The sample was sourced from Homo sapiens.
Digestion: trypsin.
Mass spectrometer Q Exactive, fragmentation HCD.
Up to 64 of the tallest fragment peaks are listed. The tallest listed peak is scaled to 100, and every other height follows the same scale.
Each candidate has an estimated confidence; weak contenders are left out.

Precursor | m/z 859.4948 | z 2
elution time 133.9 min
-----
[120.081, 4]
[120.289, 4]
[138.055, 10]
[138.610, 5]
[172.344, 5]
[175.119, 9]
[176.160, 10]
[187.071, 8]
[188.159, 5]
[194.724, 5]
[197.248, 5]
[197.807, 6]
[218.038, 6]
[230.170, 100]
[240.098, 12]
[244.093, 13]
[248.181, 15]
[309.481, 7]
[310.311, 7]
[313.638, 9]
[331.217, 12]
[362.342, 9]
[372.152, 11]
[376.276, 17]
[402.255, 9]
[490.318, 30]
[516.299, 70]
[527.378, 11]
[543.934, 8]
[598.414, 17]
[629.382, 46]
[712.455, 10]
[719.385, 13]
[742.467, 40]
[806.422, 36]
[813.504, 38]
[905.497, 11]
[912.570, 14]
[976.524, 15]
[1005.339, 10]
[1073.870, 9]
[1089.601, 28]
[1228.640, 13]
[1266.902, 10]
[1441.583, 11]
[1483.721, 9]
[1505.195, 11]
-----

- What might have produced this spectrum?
  [TMT6plex]-TANILAVSGGDNK[TMT6plex] - almost certain

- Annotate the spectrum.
  tag ion = 230.170 | b_1 = 331.217 | y_1 = 376.276 | b_2 = 402.255 | y_2 = 490.318 | b_3 = 516.299 | b_4 = 629.382 | y_5 = 719.385 | b_5 = 742.467 | y_6 = 806.422 | b_6 = 813.504 | y_7 = 905.497 | b_7 = 912.570 | y_8 = 976.524 | y_9 = 1089.601

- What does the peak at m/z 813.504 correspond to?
  Ion b_6 is the peak at m/z 813.504: the first 6 residues (TANILA), charge 1+.